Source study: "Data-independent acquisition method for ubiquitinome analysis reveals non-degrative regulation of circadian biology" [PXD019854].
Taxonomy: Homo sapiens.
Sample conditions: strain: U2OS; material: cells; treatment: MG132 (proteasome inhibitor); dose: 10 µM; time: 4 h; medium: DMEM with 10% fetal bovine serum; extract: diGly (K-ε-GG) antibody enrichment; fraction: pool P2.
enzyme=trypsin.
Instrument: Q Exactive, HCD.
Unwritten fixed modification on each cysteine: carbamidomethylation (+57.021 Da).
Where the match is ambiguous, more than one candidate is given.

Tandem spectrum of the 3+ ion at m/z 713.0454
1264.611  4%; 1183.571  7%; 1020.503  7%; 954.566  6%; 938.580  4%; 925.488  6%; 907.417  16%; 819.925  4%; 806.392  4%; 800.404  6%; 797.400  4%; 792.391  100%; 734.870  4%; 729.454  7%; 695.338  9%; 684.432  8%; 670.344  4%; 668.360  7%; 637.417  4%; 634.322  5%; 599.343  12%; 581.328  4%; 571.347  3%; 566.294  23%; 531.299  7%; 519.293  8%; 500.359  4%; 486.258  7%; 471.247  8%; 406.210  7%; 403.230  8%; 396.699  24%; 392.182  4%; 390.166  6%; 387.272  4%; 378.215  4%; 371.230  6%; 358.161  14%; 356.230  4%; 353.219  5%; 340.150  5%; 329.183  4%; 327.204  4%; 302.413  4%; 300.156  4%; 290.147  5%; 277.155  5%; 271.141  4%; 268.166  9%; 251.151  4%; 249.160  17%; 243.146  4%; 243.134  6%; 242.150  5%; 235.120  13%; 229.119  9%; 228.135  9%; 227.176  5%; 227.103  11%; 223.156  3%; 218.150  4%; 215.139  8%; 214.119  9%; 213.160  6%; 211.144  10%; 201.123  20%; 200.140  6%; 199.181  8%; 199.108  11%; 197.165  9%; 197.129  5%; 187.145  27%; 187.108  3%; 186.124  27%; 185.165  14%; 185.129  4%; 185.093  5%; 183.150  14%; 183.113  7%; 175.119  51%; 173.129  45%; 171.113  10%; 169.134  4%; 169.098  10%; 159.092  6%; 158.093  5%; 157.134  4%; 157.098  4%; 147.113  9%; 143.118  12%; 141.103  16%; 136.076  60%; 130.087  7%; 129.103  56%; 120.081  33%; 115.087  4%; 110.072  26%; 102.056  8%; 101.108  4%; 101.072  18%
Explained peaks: 175.119 y_1, 290.147 y_2, 403.230 y_3, 566.294 y_4, 695.338 y_5, 792.391 y_6, 396.699 y_6++, 907.417 y_7, 1020.503 y_8, 1183.571 y_9, 670.344 y_15+++, 371.230 b_3, 486.258 b_4, 599.343 b_5, 954.566 b_7, 158.093 y_1-NH3, 353.219 b_3-H2O, 235.120 b_4-NH3++, 581.328 b_5-H2O, 101.108 a_1, 571.347 a_5, 340.150 int IED-H2O, 358.161 int IED, 390.166 int PEY, 392.182 int YLD, 471.247 int IEDL, 519.293 int IK(gg)Y, 634.322 int K(gg)YLD, 102.056 Imm-E, 136.076 Imm-Y
Best hit: KIEDLIK(gg)YLDPEYIDR (confident, 99%)
Modifications: a diglycine remnant of ubiquitin on K7; Theoretical neutral mass: 2136.1103 Da; Error: +1.9 ppm; Explained intensity: 40%; Backbone bonds with an ion: 13 of 15; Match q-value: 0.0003; Protein match: Dynactin subunit 3 (DCTN3, O75935); Precursor neutral mass: 2136.114 Da; Residues whose order the peaks leave open: I2-E3, I6-K7